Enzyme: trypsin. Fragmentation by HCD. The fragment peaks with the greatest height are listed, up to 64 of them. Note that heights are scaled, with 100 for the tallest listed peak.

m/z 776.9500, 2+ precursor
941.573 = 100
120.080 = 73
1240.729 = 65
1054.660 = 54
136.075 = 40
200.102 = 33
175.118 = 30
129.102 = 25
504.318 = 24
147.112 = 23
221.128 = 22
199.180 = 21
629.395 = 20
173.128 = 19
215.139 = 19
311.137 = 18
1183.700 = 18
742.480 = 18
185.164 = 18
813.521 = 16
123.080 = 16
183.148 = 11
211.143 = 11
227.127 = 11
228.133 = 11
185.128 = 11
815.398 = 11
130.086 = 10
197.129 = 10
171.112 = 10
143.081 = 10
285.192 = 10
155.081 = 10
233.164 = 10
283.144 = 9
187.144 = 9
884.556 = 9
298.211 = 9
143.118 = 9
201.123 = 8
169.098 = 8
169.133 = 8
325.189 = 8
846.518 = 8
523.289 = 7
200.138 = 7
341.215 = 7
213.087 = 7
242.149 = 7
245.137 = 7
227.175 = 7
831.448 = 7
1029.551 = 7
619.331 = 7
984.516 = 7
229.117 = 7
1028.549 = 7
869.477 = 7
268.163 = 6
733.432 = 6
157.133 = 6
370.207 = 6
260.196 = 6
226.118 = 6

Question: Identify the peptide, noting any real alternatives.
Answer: AAGLGELGAALLQ(+0.98)LVR, probability 0.99

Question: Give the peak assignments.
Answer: 175.118 y1+, 629.395 y5+, 742.480 y6+, 813.521 y7+, 884.556 y8+, 941.573 y9+, 1054.660 y10+, 1183.700 y11+, 1240.729 y12+, 143.081 b2+, 200.102 b3+, 370.207 b5+, 228.133 internal GLG, 242.149 internal AGL, 298.211 internal ALL

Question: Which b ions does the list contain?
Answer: b2, b3 and b5.

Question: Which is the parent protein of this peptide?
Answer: Steroid hormone receptor ERR1 (ESRRA, P11474), residues 299 to 314.